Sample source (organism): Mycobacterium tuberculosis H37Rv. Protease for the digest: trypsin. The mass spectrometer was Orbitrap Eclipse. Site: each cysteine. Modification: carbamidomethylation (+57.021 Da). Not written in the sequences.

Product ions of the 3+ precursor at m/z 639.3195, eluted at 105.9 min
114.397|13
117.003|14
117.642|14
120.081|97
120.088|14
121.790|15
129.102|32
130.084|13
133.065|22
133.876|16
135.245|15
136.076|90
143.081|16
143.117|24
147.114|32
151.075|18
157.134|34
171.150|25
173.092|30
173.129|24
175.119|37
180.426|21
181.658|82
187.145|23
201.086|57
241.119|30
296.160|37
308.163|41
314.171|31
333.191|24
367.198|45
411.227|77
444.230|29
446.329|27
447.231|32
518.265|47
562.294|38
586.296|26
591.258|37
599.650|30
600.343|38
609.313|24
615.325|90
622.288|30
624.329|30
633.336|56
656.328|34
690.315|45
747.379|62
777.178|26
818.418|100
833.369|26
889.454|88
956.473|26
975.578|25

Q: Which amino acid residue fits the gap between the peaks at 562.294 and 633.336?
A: The gap is 71.042, which matches alanine (A), residue mass 71.037.

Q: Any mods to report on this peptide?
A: No, none.

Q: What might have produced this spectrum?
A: EALAAEAEELAANATQWK
ID confidence: very strong
Alternatives: none close

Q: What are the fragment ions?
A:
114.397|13 [?]
117.003|14 [?]
117.642|14 [?]
120.081|97 [?]
120.088|14 [?]
121.790|15 [?]
129.102|32 [y1-H2O]
130.084|13 [y1-NH3]
133.065|22 [?]
133.876|16 [?]
135.245|15 [?]
136.076|90 [?]
143.081|16 [?]
143.117|24 [?]
147.114|32 [y1]
151.075|18 [?]
157.134|34 [?]
171.150|25 [?]
173.092|30 [a2]
173.129|24 [?]
175.119|37 [?]
180.426|21 [?]
181.658|82 [?]
187.145|23 [?]
201.086|57 [b2]
241.119|30 [?]
296.160|37 [b3-H2O]
308.163|41 [y5-H2O^2]
314.171|31 [b3]
333.191|24 [y2]
367.198|45 [b4-H2O]
411.227|77 [?]
444.230|29 [y3-NH3]
446.329|27 [?]
447.231|32 [?]
518.265|47 [?]
562.294|38 [y4]
586.296|26 [?]
591.258|37 [?]
599.650|30 [?]
600.343|38 [?]
609.313|24 [?]
615.325|90 [y5-H2O]
622.288|30 [?]
624.329|30 [?]
633.336|56 [y5]
656.328|34 [b7]
690.315|45 [?]
747.379|62 [y6]
777.178|26 [?]
818.418|100 [y7]
833.369|26 [?]
889.454|88 [y8]
956.473|26 [?]
975.578|25 [?]

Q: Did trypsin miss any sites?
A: Count: 0.

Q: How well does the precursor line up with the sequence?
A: The calculated m/z comes out at 639.3181, for an error of +2.3 ppm.

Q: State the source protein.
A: Conserved alanine and arginine rich protein (Rv2731, I6XF60), residues 174 to 191.

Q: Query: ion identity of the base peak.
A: It is y7 at m/z 818.418: the last 7 residues (ANATQWK), charge 1+.